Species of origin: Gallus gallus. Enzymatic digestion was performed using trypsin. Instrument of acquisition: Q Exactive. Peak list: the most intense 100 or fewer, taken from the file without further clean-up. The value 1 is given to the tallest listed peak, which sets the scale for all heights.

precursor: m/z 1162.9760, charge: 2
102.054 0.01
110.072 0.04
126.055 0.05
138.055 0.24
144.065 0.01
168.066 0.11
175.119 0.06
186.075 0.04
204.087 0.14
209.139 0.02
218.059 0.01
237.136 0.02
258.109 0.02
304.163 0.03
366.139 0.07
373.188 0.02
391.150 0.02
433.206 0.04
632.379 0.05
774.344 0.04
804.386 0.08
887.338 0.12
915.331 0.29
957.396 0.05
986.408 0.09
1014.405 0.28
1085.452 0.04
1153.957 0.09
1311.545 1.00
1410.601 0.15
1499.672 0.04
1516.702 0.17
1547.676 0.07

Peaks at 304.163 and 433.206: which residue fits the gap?
The observed gap, 129.043, agrees with the residue mass of glutamate (E), 129.043.

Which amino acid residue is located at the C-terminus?
R (arginine).

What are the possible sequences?
LC[Methylthio]QEEEHVPEQHEEEEER (prob. 0.99)

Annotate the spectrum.
y10 1311.55, b7 915.33, b8 1014.41, y11 1410.60, a7 887.34, a8 986.41, prec-18^2+ 1153.96, y12 1547.68, y1 175.12, y7 957.40, y8 1085.45, y3 433.21, y12^2+ 774.34, immonium H 110.07, y2 304.16, HV internal 237.14, HV-28 internal 209.14, b3 391.15, QE internal 258.11, immonium E 102.05